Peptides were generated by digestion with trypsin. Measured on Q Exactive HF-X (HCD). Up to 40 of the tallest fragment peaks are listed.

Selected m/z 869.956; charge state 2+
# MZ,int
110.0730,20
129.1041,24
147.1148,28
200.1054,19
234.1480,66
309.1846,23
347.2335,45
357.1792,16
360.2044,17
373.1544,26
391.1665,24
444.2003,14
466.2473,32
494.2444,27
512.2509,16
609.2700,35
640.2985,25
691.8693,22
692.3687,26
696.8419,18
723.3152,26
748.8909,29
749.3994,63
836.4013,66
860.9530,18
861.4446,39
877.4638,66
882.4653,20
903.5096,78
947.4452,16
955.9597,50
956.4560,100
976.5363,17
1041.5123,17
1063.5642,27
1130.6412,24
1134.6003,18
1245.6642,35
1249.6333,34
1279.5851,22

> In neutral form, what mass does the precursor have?
1737.897 Da [(m/z − 1.00728) × 2].

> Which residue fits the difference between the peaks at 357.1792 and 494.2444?
With a residue mass of 137.0589, histidine (H) matches the gap of 137.0652.

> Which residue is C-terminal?
Lysine, K.

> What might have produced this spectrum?
1. IENHN(deam)NIPTMNILSK | 99%

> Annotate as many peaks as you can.
* 147.1148 = y1
* 234.1480 = y2
* 347.2335 = y3
* 903.5096 = y8
* 1130.6412 = y10
* 1245.6642 = y11
* 691.8693 = y12^2
* 748.8909 = y13^2
* 357.1792 = b3
* 494.2444 = b4
* 609.2700 = b5
* 723.3152 = b6
* 836.4013 = b7
* 1279.5851 = b11
* 640.2985 = b11^2
* 696.8419 = b12^2
* 129.1041 = y1-18
* 466.2473 = a4
* 860.9530 = precursor-18^2
* 861.4446 = precursor-17^2
* 444.2003 = internal PTMN
* 110.0730 = Imm-H
* 692.3687 = y12^2 isotope

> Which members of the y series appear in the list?
y1, y2, y3, y8, y10, y11, y12 and y13.

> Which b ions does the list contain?
b3, b4, b5, b6, b7, b11 and b12.

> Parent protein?
Helix-turn-helix transcriptional regulator (CKN69_05805, A0A2R8A313, Carnobacterium divergens), residues 35 to 49.